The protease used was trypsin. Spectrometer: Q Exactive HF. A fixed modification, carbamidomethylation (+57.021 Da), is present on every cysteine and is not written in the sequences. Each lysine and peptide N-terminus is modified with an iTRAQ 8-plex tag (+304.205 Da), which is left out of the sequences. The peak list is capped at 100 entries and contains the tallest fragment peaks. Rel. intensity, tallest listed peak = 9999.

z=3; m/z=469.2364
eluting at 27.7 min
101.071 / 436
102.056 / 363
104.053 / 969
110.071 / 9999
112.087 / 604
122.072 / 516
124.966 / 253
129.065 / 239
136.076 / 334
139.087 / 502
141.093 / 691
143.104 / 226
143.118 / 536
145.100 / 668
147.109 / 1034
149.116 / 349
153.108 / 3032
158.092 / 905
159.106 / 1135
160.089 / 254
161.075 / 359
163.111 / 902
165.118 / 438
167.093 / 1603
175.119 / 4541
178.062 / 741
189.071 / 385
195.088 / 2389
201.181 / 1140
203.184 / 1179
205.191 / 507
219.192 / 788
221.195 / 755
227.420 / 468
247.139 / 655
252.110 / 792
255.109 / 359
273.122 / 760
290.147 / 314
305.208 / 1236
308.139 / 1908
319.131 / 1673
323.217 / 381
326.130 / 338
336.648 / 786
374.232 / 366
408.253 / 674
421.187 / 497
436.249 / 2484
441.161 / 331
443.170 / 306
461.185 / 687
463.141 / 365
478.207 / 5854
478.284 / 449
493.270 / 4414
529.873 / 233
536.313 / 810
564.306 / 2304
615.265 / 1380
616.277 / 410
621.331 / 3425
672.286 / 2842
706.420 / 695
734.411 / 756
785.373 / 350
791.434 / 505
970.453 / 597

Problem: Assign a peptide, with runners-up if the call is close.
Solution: MGAGLGHGMDR, probability 99%

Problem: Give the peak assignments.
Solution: 101.071 is int(GA-CO), 104.053 is Imm-M, 110.071 is Imm-H, 112.087 is Imm-R-NH3, 129.065 is int(GA), 158.092 is y1-NH3, 167.093 is int(GH-CO), 175.119 is y1, 195.088 is int(GH), 252.110 is int(GHG), 273.122 is y2-NH3, 290.147 is y2, 308.139 is y5^2, 326.130 is int(HGM), 336.648 is y6^2, 408.253 is a1, 421.187 is y3, 436.249 is b1, 461.185 is y4-NH3, 478.207 is y4, 493.270 is b2, 536.313 is a3, 564.306 is b3, 615.265 is y5, 621.331 is b4, 672.286 is y6, 706.420 is a5, 734.411 is b5, 785.373 is y7, 791.434 is b6, 970.453 is y10

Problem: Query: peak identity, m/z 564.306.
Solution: The peak at m/z 564.306 is b3: the first 3 residues (MGA), charge 1+.

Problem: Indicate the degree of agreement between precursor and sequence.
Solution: -2.5 ppm, based on a calculated m/z of 469.2376.